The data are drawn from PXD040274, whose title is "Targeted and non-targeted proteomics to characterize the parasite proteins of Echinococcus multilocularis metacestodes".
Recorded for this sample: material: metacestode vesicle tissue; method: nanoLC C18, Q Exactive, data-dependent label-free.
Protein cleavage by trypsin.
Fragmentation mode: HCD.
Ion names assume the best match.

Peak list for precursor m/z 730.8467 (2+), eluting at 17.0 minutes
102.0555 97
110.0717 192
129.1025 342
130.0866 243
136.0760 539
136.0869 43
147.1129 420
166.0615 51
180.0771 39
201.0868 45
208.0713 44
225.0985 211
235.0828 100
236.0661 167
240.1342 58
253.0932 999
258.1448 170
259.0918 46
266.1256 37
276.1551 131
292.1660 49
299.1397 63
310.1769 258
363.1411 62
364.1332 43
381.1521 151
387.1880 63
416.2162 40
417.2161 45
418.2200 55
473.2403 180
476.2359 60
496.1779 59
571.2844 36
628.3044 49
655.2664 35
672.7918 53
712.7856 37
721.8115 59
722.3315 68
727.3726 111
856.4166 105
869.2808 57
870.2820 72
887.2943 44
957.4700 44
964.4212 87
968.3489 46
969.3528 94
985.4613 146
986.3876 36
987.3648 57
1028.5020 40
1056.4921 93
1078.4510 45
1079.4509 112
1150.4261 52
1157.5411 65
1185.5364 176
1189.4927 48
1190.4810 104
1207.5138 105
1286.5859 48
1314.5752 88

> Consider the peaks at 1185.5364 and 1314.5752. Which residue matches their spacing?
The separation is 129.0388, consistent with glutamate (E) at residue mass 129.0426.

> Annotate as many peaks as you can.
mz,ion
147.1129,y1
276.1551,y2
476.2359,y4
571.2844,b5
628.3044,b6
727.3726,b7
856.4166,b8
985.4613,b9
1056.4921,b10
1185.5364,b11
1314.5752,b12
129.1025,y1-H2O
130.0866,y1-NH3
258.1448,y2-H2O
387.1880,y3-H2O
1286.5859,y12-H2O
1028.5020,a10
1157.5411,a11
722.3315,parent-NH3++
102.0555,imm(E)

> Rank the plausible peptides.
RGEEVGVEEAEEK, confident
Probable second peptide in the scan: DHQDGSC[Carbamidomethyl]SVYYK (2+), giving b2 253.0932, y2 310.1769, b3 381.1521, y3 473.2403, b4 496.1779, b8 887.2943, y9 1078.4510